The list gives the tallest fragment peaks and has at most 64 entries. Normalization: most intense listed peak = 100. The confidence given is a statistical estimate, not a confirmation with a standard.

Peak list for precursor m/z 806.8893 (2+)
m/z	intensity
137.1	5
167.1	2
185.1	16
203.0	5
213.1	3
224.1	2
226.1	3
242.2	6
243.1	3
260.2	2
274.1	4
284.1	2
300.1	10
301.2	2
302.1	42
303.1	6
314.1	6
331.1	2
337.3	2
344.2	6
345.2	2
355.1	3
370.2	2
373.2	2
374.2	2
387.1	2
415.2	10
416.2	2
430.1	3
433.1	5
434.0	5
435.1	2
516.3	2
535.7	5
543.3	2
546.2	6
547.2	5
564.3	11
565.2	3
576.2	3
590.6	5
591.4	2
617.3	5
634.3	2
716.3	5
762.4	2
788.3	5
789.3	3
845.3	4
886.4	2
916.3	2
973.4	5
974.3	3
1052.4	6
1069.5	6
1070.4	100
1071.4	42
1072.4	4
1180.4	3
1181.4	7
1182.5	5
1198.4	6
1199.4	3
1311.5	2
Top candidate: SDVLQPGAEVTTDDR[Label:13C(6)15N(4)]
Match probability: 99%
Alternatives: -
Error: +1.5 ppm | Bond coverage: 11 of 14 | Observed mass: 1611.764 Da | Order not shown by the fragments: S1-D2, L4-Q5, T12-D13
Matched peaks: 167.1 is y1-18, 185.1 is y1, 203.0 is b2, 274.1 is a3, 284.1 is b3-18, 300.1 is y2, 302.1 is b3, 387.1 is a4, 415.2 is y3 or b4, 516.3 is y4, 535.7 is y10(2+), 543.3 is b5, 617.3 is y5, 716.3 is y6, 845.3 is y7, 916.3 is y8, 973.4 is y9, 974.3 is y9 isotope, 1052.4 is y10-18, 1069.5 is a11, 1070.4 is y10, 1071.4 is y10 isotope, 1311.5 is y12

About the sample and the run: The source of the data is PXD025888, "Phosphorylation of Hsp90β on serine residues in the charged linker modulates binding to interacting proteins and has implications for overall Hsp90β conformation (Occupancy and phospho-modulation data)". The sample is from Homo sapiens. MS/MS acquired on Orbitrap Fusion. Low-resolution MS/MS; allow 0.5 m/z on fragment masses.